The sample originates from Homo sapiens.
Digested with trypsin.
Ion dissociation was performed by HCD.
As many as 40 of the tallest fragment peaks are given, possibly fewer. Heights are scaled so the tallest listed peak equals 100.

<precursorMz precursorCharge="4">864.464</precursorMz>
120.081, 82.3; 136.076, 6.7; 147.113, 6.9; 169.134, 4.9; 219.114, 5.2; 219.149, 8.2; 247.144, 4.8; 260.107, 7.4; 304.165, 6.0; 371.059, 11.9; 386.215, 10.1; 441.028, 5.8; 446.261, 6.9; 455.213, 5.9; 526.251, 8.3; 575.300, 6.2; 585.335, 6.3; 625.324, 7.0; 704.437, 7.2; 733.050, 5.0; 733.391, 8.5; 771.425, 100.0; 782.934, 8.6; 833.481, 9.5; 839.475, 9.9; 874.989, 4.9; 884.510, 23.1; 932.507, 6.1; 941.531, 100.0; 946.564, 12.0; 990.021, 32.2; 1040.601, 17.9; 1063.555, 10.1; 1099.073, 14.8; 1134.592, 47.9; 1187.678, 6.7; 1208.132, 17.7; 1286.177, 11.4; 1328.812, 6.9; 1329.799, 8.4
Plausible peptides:
- RRAFALVSQAYTSIIADDFAAFVGLPVEEAVK, 90%
Elemental formula: C159H248N40O46
Monoisotopic mass: 3453.8296 Da
Explained intensity: 87%
Protein's organism: Homo sapiens
Neutral mass: 3453.827 Da
Order not shown by the fragments: R1-I14, P26-V27, E29-V31
Fragment annotation:
- y(1), 147.113
- y(4), 446.261
- y(5), 575.300
- y(7), 771.425
- y(7)²⁺, 386.215
- y(8), 884.510
- y(9), 941.531
- y(10), 1040.601
- b(14)²⁺, 782.934
- b(15)²⁺, 839.475
- b(16)²⁺, 874.989
- b(17)²⁺, 932.507
- b(18)²⁺, 990.021
- b(19)²⁺, 1063.555
- b(20)²⁺, 1099.073
- b(20)³⁺, 733.050
- b(21)²⁺, 1134.592
- b(22)²⁺, 1208.132
- b(24)²⁺, 1286.177
- internal-AF, 219.114
- internal-FV-CO, 219.149
- internal-FV, 247.144
- internal-FVG, 304.165
- internal-PVEE, 455.213
- internal-PVEEA, 526.251
- internal-PVEEAV, 625.324
- Imm-F, 120.081
- Imm-Y, 136.076
- b(20)³⁺ 13C, 733.391